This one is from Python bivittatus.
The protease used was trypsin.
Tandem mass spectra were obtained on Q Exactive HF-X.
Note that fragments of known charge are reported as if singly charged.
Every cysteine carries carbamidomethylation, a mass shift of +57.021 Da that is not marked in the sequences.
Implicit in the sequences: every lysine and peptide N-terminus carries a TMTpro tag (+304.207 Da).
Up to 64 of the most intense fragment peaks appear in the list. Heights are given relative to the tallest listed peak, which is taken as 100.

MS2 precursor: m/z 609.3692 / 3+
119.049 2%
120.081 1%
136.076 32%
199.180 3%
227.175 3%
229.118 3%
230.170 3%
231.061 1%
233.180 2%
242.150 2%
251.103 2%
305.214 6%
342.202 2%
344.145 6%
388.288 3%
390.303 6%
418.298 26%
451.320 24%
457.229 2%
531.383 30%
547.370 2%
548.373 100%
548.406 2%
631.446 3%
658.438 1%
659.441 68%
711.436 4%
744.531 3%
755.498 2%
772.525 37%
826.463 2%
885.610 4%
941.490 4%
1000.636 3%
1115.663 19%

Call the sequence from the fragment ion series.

Precursor m/z 609.3692, charge 3+, neutral mass 1825.086 Da.

Beginning at water plus a proton (19.018), read the y ions from the C-terminus:
y1 451.320: +432.302 = K(+304.21)
y2 548.373: +97.053 = P
y3 711.436: +163.063 = Y
y4 826.463: +115.027 = D
y5 941.490: +115.027 = D
MH+ exceeds the last y ion by 884.60, corresponding to an unassigned stretch

For the b series, read from the N-terminus and start from a proton (1.007):
b1 418.298: +417.291 = L/I with the terminal +304.21
b2 531.383: +113.085 = L/I
b3 659.441: +128.058 = Q
b4 772.525: +113.084 = L/I
b5 885.610: +113.085 = L/I
b6 1000.636: +115.026 = D
b7 1115.663: +115.027 = D
Delta (MH+ - H2O - last b): 692.42 = an unassigned stretch

Peptide: IIQLLDDYPK | calculated mass: 1825.085 Da. The ladders do not distinguish L from I.

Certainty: firm
Marked peaks:
m/z 548.373: y(2)
m/z 659.441: b(3)
m/z 772.525: b(4)
m/z 136.076: immonium Y
m/z 531.383: b(2)
m/z 418.298: b(1)
m/z 451.320: y(1)
m/z 1115.663: b(7)
m/z 344.145: int. LDD
m/z 305.214: whole tag
m/z 390.303: a(1)
m/z 941.490: y(5)
m/z 711.436: y(3)
m/z 885.610: b(5)
m/z 744.531: a(4)
m/z 229.118: int. LD
m/z 631.446: a(3)
m/z 1000.636: b(6)
m/z 199.180: int. LL-CO
m/z 227.175: int. LL
m/z 242.150: int. IQ
m/z 755.498: b(4)-NH3
m/z 342.202: int. LLD
m/z 826.463: y(4)
m/z 457.229: int. LLDD
m/z 231.061: int. DD